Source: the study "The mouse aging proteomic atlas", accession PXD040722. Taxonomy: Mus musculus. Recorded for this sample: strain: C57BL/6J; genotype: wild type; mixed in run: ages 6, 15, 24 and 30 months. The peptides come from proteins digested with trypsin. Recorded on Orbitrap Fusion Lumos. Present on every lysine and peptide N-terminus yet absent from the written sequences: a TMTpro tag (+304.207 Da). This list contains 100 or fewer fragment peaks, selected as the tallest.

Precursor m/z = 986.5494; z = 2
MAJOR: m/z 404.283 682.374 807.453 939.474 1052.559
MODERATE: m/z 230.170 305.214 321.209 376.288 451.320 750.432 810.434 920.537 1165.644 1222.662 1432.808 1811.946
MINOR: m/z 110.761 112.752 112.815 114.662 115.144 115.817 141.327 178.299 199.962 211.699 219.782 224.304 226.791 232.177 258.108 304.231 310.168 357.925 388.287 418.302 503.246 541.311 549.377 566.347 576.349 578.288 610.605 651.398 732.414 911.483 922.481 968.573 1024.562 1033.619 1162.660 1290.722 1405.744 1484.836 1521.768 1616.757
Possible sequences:
1) VYDQELLGPSDK: 99%
Modifications: only the fixed ones | Formula: C76[13C]14H144N16[15N]4O28 | Monoisotopic mass: 1971.0810 Da | Bonds covered: 10 of 11 | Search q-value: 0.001 | From protein: MICOS complex subunit MIC13 (Micos13, Q8R404) | Protein positions: 25-36 | Taxon: Mus musculus | Measured neutral mass: 1971.084 Da | Termini: one end was not made by the enzyme | Order taken from the database: P9-S10
What each peak is:
  258.108 internal-QE
  305.214 intact tag
  376.288 a1
  404.283 b1
  451.320 y1
  566.347 y2
  682.374 b3
  732.414 y4-H2O
  750.432 y4
  807.453 y5
  810.434 b4
  911.483 a5
  920.537 y6
  939.474 b5
  1024.562 a6
  1033.619 y7
  1052.559 b6
  1162.660 y8
  1165.644 b7
  1222.662 b8
  1290.722 y9
  1405.744 y10
  1521.768 b11